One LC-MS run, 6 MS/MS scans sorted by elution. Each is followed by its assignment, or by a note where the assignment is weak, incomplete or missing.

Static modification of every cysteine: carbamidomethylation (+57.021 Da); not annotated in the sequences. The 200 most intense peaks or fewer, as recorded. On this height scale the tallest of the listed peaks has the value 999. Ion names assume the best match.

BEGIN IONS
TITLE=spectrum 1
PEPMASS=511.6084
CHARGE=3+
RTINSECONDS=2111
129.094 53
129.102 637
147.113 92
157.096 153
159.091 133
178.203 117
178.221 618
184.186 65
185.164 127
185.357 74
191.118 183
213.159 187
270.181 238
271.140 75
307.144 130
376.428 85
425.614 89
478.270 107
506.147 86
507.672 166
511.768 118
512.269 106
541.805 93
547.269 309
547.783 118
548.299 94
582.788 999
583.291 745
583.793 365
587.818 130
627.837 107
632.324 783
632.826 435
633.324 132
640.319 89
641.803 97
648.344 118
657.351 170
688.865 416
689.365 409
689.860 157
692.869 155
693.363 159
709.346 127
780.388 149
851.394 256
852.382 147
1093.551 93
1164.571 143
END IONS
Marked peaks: 582.788 (y9 2+), 632.324 (y10 2+), 583.291 (y9 2+ iso1), 129.102 (a2), 632.826 (y10 2+ iso1), 688.865 (y11 2+), 689.365 (y11 2+ iso1), 583.793 (y9 2+ iso2), 547.269 (y8 2+), 851.394 (y7), 270.181 (b3), 213.159 (int VI), 689.860 (y11 2+ iso2), 157.096 (b2), 1164.571 (y9), 633.324 (y10 2+ iso2), 307.144 (y2), 185.164 (int VI-CO), 147.113 (y1)
Proposed peptides:
  GVIVAK[+114.0429]SKEEACK (0.98)
Calculated mass: 1531.8028 Da
Precursor error: +0.4 ppm

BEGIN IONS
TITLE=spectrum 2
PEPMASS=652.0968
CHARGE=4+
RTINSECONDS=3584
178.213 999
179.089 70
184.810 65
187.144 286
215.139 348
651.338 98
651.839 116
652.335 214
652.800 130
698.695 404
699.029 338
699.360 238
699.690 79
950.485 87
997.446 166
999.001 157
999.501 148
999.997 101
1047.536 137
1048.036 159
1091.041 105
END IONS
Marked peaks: 698.695 (y17 3+), 215.139 (b2), 699.029 (y17 3+ iso1), 187.144 (a2), 699.360 (y17 3+ iso2), 997.446 (y8), 1048.036 (y17 2+ iso1), 999.001 (y16 2+), 999.501 (y16 2+ iso1), 1047.536 (y17 2+), 1091.041 (y18 2+), 999.997 (y16 2+ iso2), 950.485 (y15 2+), 699.690 (y17 3+ iso3)
Proposed peptides:
  TLIPSPPPRPK[+114.0429]NPVFDDEEKSK (0.85)
  none of these (0.15)
Calculated mass: 2604.3548 Da
Precursor error: +1.3 ppm

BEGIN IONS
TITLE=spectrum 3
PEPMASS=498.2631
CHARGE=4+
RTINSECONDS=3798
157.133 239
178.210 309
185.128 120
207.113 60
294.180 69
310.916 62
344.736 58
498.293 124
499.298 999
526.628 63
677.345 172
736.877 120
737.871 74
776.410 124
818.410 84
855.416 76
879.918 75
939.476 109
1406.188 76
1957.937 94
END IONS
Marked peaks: 157.133 (a2), 677.345 (y6), 776.410 (y7), 185.128 (b2), 736.877 (y11 2+), 939.476 (y8), 818.410 (y12 2+)
Proposed peptides:
  ALVAYYQK[+114.0429]YVDEASKK (0.90)
Calculated mass: 1989.0207 Da
Precursor error: +1.3 ppm

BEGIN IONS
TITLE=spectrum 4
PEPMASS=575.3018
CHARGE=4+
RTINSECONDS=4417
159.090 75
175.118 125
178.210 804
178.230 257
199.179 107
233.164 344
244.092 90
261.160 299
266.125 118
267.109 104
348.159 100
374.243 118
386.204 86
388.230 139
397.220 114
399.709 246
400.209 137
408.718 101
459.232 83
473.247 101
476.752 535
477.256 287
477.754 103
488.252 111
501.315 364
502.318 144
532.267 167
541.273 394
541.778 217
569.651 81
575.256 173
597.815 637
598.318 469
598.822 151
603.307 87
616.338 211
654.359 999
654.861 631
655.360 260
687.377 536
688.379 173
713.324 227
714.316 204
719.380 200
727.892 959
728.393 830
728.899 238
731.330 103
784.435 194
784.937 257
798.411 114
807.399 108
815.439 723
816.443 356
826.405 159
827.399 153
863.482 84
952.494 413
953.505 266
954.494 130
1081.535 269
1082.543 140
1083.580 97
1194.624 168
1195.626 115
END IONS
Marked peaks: 654.359 (y11 2+), 727.892 (y12 2+), 728.393 (y12 2+ iso1), 815.439 (y7), 597.815 (y10 2+), 654.861 (y11 2+ iso1), 687.377 (y6), 476.752 (y8 2+), 598.318 (y10 2+ iso1), 952.494 (y8), 541.273 (y9 2+), 501.315 (y4), 816.443 (y7 iso1), 233.164 (int LF-CO), 261.160 (int LF), 477.256 (y8 2+ iso1), 1081.535 (y9), 953.505 (y8 iso1), 655.360 (y11 2+ iso2), 784.937 (y13 2+ iso1), 399.709 (y7-NH3 2+), 728.899 (y12 2+ iso2), 713.324 (b6-H2O), 541.778 (y9 2+ iso1), 616.338 (y5), 719.380 (y12-NH3 2+), 784.435 (y13 2+), 688.379 (y6 iso1), 1194.624 (y10), 532.267 (y9-H2O 2+), 826.405 (b7-H2O), 598.822 (y10 2+ iso2), 502.318 (y4 iso1), 1082.543 (y9 iso1), 388.230 (y3), 400.209 (y7-NH3 2+ iso1), 175.118 (y1), 266.125 (int HQ), 374.243 (int LFL), 1195.626 (y10 iso1), 798.411 (y7-NH3), 267.109 (int EH), 731.330 (b6), 477.754 (y8 2+ iso2), 244.092 (b2)
Proposed peptides:
  QDSK[+114.0429]SALFLLEHQADINVR (0.99)
Calculated mass: 2297.1764 Da
Precursor error: +0.7 ppm

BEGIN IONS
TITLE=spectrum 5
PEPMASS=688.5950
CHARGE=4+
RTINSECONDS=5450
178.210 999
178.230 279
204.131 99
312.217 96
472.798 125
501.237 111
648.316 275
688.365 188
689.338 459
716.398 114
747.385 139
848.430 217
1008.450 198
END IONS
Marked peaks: 648.316 (y6), 848.430 (y8), 1008.450 (y9), 747.385 (y7), 204.131 (y2)
Proposed peptides:
  QATGGAAK[+114.0429]VSQFLVDGVCTVANCVGK (0.60)
  none of these (0.40)

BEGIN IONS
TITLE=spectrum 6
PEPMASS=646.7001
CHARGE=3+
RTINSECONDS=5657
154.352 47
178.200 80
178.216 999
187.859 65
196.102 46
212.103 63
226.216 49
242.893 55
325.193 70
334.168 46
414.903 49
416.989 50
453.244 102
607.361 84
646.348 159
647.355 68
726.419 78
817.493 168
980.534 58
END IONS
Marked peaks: 817.493 (y7), 607.361 (y5)
Proposed peptides:
  LFK[+114.0429]DQLVYPLLAFTR (0.60)
  none of these (0.40)

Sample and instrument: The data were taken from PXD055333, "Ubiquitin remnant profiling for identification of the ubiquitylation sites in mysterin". The sample derives from Homo sapiens. Recorded for this sample: strain: HEK293T; material: cells; genotype: mysterin ATPase mutant (K2426A/K2775A) overexpression; extract: K-ε-GG ubiquitin remnant peptide enrichment. For digestion, trypsin was used. Mass spectrometer Orbitrap Fusion Lumos, fragmentation HCD.